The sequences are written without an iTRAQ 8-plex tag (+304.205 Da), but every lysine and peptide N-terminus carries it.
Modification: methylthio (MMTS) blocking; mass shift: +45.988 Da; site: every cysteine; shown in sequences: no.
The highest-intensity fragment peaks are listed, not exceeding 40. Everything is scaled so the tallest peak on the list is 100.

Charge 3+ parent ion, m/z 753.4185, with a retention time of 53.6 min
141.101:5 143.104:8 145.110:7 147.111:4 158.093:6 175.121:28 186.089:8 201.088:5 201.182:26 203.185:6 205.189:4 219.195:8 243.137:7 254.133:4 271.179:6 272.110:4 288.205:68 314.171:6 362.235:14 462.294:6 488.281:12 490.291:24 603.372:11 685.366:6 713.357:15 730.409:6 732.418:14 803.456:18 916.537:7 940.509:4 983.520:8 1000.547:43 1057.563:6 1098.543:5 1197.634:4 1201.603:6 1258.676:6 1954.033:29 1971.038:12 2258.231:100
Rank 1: GQLEALQVDGGRLEAELR
Probability: 0.99
Formula: C89[13C]7H164N29[15N]O32
Backbone bonds with an ion: 11 of 17
Source protein: Keratin, type II cytoskeletal 7 (KRT7, P08729)
Position in protein: 150-167
Measured neutral mass: 2257.234 Da
Identified fragments: y1-NH3 = 158.093, y1 = 175.121, internal-EA = 201.088, y2-NH3 = 271.179, y2 = 288.205, internal-LEA = 314.171, b1 = 362.235, a2 = 462.294, y4 = 488.281, b2 = 490.291, b3 = 603.372, y6 = 730.409, b4 = 732.418, b5 = 803.456, b6 = 916.537, y17-NH3²⁺ = 940.509, y9-NH3 = 983.520, y9 = 1000.547, y10-NH3 = 1098.543, y11-NH3 = 1197.634, b9 = 1258.676, b16-NH3 = 1954.033, b16 = 1971.038, p = 2258.231

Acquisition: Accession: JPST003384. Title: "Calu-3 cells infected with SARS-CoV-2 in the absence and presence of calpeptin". Origin (species): Homo sapiens. Experimental condition: strain: Calu-3; material: cells. Protein cleavage by trypsin. MS/MS acquired on TripleTOF 5600.